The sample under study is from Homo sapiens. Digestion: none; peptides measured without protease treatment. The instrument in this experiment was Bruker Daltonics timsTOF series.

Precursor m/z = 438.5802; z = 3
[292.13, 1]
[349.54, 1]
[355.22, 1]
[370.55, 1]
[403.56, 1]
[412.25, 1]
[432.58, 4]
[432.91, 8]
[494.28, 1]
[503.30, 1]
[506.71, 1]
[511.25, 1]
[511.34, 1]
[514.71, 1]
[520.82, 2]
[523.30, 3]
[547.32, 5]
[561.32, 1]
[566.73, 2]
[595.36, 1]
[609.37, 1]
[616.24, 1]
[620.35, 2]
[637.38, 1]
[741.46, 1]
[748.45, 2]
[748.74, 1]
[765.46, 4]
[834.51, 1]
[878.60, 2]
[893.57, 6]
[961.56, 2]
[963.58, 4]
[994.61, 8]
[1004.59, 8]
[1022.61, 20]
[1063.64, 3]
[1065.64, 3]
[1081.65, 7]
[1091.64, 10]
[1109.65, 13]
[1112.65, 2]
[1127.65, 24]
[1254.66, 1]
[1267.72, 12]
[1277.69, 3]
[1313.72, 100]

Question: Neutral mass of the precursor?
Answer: Mass (neutral) 1312.719 Da, computed as (m/z − 1.00728) × 3.

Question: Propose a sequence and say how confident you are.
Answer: RVRAGPKKESW
Probability correct: 99%
Other possibilities: n/a

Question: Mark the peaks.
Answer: 292.13 is y2; 637.38 is b6; 765.46 is b7; 893.57 is b8; 1022.61 is b9; 1109.65 is b10; 523.30 is b5-NH3; 620.35 is b6-NH3; 748.45 is b7-NH3; 1004.59 is b9-H2O; 503.30 is b9-NH3++; 1091.64 is b10-H2O; 994.61 is a9; 1081.65 is a10; 432.58 is precursor-H2O+++; 432.91 is precursor-NH3+++; 1313.72 is precursor